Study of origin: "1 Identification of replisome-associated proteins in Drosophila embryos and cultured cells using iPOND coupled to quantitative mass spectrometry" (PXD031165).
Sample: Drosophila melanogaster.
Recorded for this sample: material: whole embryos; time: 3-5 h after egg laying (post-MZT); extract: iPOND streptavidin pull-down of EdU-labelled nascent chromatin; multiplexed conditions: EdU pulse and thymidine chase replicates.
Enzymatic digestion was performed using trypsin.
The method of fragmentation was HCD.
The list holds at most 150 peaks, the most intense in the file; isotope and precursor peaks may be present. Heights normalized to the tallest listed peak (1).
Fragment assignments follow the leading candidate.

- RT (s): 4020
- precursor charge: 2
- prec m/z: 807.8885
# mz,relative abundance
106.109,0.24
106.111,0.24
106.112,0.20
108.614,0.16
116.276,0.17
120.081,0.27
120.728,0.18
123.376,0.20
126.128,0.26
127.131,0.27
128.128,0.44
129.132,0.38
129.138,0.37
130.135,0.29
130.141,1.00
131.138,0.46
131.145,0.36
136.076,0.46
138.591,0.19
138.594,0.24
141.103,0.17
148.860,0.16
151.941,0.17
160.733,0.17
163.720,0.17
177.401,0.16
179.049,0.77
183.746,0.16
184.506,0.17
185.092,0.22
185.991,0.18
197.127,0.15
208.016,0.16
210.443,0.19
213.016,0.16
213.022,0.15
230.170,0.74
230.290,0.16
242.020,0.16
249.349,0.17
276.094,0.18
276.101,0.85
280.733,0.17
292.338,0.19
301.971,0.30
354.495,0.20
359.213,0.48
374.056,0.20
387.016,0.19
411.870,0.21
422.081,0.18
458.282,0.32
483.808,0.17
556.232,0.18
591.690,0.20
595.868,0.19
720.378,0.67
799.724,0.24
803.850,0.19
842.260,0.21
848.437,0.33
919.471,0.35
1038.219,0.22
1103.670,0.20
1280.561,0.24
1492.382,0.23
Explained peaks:
m/z 179.049: y1+ +C(cam)
m/z 276.101: y2+ +P
m/z 359.213: b1+ +(tmt)-E
m/z 458.282: b2+ +V
m/z 720.378: b4+ +FD
m/z 848.437: b5+ +Q
m/z 919.471: b6+ +A
m/z 120.081: Imm-F
m/z 136.076: Imm-Y
m/z 230.170: intact tag
m/z 126.128: reporter
m/z 127.131: reporter
m/z 128.128: reporter
m/z 129.132: reporter
m/z 129.138: reporter
m/z 130.135: reporter
m/z 130.141: reporter
m/z 131.138: reporter
m/z 131.145: reporter
Top hit: (tmt)-EVFDQAIGYSPC(cam) [secure]
Theoretical neutral mass: 1613.7598 Da; Matched intensity: 50%; Bond coverage: 7 of 11; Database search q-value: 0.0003; Taxon: Drosophila melanogaster